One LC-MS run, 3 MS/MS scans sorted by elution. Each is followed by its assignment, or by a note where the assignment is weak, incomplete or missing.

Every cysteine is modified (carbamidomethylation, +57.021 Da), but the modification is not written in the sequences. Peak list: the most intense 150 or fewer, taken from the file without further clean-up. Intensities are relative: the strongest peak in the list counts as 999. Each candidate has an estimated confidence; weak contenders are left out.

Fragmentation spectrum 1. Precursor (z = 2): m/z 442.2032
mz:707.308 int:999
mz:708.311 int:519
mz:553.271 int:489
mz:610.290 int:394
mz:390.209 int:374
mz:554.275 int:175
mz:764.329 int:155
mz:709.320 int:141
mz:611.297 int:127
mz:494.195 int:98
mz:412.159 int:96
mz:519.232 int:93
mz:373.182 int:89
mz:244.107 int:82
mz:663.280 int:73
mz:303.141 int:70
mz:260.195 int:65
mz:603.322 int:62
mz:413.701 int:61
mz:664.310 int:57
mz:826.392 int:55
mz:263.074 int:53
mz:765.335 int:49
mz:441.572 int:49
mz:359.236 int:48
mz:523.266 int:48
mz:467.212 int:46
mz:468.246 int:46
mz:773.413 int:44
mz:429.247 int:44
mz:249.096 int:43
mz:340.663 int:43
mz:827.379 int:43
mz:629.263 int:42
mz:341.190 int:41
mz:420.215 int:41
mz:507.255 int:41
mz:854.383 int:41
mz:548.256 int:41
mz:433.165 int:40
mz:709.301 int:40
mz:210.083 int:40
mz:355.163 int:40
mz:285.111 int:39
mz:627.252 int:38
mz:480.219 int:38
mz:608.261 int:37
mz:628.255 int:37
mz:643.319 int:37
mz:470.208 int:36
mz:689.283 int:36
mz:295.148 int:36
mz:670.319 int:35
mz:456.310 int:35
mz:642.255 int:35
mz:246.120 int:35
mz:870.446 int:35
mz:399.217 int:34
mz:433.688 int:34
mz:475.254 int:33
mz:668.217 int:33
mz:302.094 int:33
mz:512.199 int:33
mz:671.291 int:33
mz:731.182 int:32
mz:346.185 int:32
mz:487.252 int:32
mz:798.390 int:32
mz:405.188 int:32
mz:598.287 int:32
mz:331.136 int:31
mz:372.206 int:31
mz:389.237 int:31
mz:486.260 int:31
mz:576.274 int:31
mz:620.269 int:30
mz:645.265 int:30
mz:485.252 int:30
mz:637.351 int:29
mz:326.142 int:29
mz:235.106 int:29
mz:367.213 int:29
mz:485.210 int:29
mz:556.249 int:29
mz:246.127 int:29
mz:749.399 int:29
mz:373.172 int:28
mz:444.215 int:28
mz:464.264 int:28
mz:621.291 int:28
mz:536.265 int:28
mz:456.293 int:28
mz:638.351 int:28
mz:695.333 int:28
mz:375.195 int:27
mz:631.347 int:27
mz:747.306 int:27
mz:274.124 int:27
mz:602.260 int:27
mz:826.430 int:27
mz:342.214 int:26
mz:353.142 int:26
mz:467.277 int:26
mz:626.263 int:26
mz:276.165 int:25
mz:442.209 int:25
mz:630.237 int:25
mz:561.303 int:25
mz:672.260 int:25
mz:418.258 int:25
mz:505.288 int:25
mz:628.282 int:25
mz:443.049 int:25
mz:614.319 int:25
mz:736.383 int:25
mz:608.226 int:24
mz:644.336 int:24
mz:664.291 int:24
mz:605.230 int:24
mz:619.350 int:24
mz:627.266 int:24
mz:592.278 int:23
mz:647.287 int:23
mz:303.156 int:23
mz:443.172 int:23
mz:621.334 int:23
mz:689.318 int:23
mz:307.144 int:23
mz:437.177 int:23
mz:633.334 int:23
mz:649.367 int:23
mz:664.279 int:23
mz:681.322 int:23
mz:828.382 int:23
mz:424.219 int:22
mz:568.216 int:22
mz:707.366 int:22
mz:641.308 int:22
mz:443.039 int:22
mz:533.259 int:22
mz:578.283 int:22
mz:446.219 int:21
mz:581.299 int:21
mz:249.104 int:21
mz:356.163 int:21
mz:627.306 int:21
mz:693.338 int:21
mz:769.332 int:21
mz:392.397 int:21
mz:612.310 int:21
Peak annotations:
m/z 276.165: y2 +TR
m/z 390.209: y3 +N
m/z 553.271: y4 +Y
m/z 610.290: y5 +G
m/z 826.392: y7 +FS(-h2o)
m/z 413.701: y7^2+
m/z 331.136: b4
m/z 494.195: b5 +Y
m/z 709.301: b7 +NT
m/z 372.206: y3-H2O
m/z 373.182: y3-NH3
m/z 592.278: y5-H2O
m/z 405.188: y7-NH3^2+
m/z 246.127: a3
m/z 433.688: precursor-NH3^2+
m/z 437.177: int FS(-h2o)GY
m/z 554.275: y4 iso1
m/z 611.297: y5 iso1
Suggested sequence: GFS(-h2o)GYNTR
Assignment confidence: high
Close rivals: -
Calculated mass: 882.3984 Da | Intensity explained: 26% | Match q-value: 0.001

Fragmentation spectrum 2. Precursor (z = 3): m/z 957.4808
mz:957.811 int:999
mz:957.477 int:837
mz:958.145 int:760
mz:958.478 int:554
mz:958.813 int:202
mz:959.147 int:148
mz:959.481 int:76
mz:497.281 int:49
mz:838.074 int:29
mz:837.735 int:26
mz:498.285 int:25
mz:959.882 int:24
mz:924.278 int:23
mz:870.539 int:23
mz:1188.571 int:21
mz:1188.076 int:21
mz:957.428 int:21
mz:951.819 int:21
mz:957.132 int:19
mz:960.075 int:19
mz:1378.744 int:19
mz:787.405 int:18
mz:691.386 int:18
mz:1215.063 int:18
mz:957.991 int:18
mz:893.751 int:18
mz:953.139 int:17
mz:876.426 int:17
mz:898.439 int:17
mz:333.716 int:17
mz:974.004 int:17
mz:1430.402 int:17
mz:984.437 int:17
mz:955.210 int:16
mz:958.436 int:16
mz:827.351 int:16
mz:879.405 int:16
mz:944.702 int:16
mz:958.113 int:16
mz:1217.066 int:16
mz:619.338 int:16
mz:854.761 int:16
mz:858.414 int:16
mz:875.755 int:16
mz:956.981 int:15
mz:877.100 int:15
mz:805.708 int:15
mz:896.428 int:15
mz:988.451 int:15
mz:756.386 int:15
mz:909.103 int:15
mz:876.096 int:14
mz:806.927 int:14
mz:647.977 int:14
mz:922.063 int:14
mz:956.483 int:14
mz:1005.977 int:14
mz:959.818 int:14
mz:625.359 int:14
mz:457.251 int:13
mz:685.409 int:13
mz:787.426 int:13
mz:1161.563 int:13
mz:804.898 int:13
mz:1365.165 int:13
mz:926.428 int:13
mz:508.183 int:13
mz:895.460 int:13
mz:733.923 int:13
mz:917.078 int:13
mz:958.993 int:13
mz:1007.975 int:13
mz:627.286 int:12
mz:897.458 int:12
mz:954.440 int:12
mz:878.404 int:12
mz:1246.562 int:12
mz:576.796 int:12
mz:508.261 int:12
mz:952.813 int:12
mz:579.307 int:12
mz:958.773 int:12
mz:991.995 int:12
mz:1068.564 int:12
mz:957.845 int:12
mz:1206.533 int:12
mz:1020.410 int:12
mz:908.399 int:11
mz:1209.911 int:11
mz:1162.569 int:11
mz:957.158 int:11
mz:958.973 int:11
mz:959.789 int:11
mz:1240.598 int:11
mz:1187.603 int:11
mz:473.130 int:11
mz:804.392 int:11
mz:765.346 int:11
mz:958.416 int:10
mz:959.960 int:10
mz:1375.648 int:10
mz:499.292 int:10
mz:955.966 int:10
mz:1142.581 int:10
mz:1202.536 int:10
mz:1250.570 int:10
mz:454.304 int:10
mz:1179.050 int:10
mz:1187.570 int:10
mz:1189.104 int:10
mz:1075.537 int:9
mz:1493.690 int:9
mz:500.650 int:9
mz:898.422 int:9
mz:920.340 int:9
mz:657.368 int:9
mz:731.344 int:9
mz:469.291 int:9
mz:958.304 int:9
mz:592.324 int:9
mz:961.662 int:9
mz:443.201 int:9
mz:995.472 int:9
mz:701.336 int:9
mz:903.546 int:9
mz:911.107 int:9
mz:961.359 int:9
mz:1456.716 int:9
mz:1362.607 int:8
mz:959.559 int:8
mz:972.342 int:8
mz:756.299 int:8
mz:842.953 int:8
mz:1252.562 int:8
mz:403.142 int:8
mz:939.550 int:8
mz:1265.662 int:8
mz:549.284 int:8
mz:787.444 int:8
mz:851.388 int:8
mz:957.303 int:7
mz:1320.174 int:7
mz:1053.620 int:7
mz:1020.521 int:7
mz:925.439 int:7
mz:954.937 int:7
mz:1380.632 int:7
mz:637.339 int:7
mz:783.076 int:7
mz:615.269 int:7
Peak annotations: none
Suggested sequence: no peptide assigned

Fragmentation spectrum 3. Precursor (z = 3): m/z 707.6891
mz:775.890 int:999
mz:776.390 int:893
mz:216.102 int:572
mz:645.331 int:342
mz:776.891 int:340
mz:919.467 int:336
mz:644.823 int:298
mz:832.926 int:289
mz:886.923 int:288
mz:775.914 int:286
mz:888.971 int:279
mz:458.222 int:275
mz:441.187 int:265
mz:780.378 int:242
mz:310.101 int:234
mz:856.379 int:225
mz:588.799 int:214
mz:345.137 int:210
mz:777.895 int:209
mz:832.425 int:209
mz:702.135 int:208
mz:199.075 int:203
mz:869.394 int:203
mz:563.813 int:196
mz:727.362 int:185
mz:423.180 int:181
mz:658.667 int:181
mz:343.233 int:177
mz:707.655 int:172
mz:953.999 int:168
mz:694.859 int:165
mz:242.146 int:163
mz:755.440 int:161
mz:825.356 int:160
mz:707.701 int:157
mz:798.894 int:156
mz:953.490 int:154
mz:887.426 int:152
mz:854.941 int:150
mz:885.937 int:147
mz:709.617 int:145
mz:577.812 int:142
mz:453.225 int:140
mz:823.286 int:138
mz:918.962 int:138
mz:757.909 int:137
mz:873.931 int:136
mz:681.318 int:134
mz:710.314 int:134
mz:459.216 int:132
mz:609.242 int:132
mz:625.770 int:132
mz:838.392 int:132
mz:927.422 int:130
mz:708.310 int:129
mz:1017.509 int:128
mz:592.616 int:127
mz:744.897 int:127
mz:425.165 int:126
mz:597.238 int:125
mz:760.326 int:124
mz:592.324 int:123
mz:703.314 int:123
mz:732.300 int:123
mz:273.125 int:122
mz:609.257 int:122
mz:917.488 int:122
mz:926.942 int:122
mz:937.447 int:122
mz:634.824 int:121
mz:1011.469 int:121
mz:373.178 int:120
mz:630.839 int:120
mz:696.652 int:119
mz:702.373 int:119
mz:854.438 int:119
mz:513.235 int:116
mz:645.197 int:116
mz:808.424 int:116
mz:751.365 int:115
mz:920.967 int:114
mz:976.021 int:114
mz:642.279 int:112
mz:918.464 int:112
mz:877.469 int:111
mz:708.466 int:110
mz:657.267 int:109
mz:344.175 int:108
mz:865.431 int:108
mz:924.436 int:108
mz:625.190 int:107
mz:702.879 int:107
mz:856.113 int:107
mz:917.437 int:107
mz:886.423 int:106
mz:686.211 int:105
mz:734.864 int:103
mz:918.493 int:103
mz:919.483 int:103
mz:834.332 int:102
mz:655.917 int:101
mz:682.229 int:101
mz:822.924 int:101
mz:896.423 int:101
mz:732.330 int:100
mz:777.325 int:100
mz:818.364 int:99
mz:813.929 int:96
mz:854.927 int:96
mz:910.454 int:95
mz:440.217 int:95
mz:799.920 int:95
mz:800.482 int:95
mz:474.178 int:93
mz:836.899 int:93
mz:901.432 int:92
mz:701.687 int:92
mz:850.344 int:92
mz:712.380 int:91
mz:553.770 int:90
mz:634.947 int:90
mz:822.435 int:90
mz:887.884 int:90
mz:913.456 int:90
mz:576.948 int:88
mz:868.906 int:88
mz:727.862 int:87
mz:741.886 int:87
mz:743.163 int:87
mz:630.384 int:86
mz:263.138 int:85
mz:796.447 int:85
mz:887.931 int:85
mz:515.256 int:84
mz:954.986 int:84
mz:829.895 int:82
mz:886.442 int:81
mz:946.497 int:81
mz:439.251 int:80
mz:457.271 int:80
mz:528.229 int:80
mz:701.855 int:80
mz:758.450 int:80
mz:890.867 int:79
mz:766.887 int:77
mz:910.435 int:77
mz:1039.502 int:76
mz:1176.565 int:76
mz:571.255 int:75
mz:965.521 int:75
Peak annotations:
m/z 263.138: y2 +PF
m/z 917.488: y8
m/z 727.362: y14^2+
m/z 775.890: y15^2+ +P
m/z 832.425: y16^2+ +L
m/z 888.971: y17^2+ +I
m/z 953.490: y18^2+ +E
m/z 345.137: b3 +NTE
m/z 458.222: b4 +I
m/z 822.435: b8
m/z 766.887: y15-H2O^2+
m/z 199.075: b2-NH3
m/z 440.217: b4-H2O
m/z 441.187: b4-NH3
m/z 515.256: b10-NH3^2+
m/z 920.967: b18-H2O^2+
m/z 701.687: precursor-H2O^3+
m/z 727.862: y14^2+ iso1
m/z 776.390: y15^2+ iso1
m/z 776.891: y15^2+ iso2
m/z 832.926: y16^2+ iso1
m/z 918.493: y8 iso1
m/z 953.999: y18^2+ iso1
Suggested sequence: NTEILPPGSHTGFSGLHLPF
Assignment confidence: high
Close rivals: -
Calculated mass: 2120.0691 Da | Intensity explained: 25% | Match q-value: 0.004

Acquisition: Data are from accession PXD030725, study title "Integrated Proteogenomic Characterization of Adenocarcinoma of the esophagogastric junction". Species of origin: Homo sapiens. Digested with trypsin. Mass spectrometer used: autoflex.